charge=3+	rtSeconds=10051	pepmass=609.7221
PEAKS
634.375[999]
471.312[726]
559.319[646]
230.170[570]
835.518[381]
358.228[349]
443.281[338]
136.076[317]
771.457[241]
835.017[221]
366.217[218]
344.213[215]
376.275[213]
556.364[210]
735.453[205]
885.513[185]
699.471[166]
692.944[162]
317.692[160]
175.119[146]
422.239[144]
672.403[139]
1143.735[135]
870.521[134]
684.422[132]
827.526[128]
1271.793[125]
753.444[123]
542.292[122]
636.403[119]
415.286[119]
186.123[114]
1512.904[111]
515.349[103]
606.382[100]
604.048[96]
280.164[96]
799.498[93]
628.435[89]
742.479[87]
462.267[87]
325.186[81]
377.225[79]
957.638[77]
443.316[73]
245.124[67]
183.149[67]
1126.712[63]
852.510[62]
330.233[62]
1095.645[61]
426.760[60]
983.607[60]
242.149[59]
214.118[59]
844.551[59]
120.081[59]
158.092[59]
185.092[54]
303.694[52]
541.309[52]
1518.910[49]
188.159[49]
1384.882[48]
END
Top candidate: [TMT6plex]-NVIQSVLQAIRK[TMT6plex]
Confidence: high, 99%
Could also be: none
Formula: C76[13C]8H149N21[15N]2O21 | Theoretical neutral mass: 1826.1507 Da | Mass error: -3.4 ppm | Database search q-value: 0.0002 | Protein: Cytoplasmic FMR1-interacting protein 1 (CYFIP1, Q7L576) | Species: Homo sapiens | Measured neutral mass: 1826.144 Da | Order not fixed by the main ion series: Q8-R11
Assigned peaks: 230.170 [intact tag]; 344.213 [b1]; 376.275 [y1]; 415.286 [a2]; 443.281 [b2]; 515.349 [y2-NH3]; 556.364 [b3]; 604.048 [precursor-NH3³⁺]; 628.435 [y3-NH3]; 636.403 [y9²⁺]; 684.422 [b4]; 692.944 [y10²⁺]; 699.471 [y4-NH3]; 742.479 [y11²⁺]; 753.444 [b5-H2O]; 771.457 [b5]; 827.526 [y5-NH3]; 844.551 [y5]; 852.510 [b6-H2O]; 870.521 [b6]; 957.638 [y6]; 983.607 [b7]; 1126.712 [y8-NH3]; 1143.735 [y8]; 1271.793 [y9]; 1384.882 [y10]
Likely also present: [TMT6plex]-QIYPPINVLPSLSR (3+), giving 175.119 [y1]; 462.267 [y4]; 471.312 [b2]; 559.319 [y5]; 634.375 [b3]; 672.403 [y6]; 885.513 [y8]; 1095.645 [y10]

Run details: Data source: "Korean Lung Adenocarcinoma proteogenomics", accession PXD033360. Sample species: Homo sapiens. Sample conditions: material: lung tissue; clinical group: never-smoker lung adenocarcinoma without EGFR or ALK alteration; extract: tryptic peptides, high-pH reversed-phase fraction, global proteome; fraction: 21. The proteins underwent trypsin digestion. MS2 spectra: HCD, acquired on Q Exactive.